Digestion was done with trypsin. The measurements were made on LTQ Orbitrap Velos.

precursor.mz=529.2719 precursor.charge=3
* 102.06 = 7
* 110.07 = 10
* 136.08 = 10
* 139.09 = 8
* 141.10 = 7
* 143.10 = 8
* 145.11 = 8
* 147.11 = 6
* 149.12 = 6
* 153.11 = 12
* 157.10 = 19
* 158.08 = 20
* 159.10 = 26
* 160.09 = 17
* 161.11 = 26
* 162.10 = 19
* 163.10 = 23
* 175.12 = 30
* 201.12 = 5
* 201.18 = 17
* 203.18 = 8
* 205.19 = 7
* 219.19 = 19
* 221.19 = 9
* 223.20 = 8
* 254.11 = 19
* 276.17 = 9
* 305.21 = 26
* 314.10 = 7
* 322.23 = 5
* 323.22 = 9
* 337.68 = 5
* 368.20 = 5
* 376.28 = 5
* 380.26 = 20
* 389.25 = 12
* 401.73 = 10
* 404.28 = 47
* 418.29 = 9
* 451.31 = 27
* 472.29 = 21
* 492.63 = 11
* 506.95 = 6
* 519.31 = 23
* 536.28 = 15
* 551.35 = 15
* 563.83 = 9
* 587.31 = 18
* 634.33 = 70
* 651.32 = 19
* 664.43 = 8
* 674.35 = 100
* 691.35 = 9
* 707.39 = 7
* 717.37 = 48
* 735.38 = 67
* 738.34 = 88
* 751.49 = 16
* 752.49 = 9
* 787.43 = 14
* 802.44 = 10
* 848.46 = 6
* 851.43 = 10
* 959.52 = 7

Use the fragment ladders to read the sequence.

Precursor m/z 529.2719, charge 3+, neutral mass 1584.794 Da.

y series (read from the C-terminus; start 19.018, water plus a proton):
y1 175.12: +156.10 = R
y2 276.17: +101.05 = T
y3 389.25: +113.08 = L/I
y4 536.28: +147.03 = M(+15.99)
y5 651.32: +115.04 = D
y6 738.34: +87.02 = S
y7 851.43: +113.09 = L/I
Last y ion to MH+: 734.37 = an open gap

The b ladder begins at 1.007 (a proton) and is read from the N-terminus:
b1 404.28: +403.27 = V with the terminal +304.21
b2 519.31: +115.03 = possibly D
b3 634.33: +115.02 = D
b4 735.38: +101.05 = T
b5 848.46: +113.08 = L/I

These singly charged ions give only part of the sequence: [+304.2054]-V<115.03>DTLSDM[+15.9949]LTR. Each L may be isoleucine.

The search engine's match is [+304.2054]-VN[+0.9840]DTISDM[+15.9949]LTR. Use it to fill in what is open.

115.03 Da is N[+0.9840], whose residues add up to 115.027.
Peptide mass: 1584.797 Da (calculated).

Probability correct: 99%
Fragment assignments: y1 (175.12), y2 (276.17), y3 (389.25), y4 (536.28), y5 (651.32), y6 (738.34), y7 (851.43), b1 (404.28), b2 (519.31), b3 (634.33), b4 (735.38), b5 (848.46), y4-CH4SO (472.29), y5-CH4SO (587.31), y6-CH4SO (674.35), y7-CH4SO (787.43), b4-H2O (717.37), a1 (376.28), a4 (707.39), intact tag (305.21)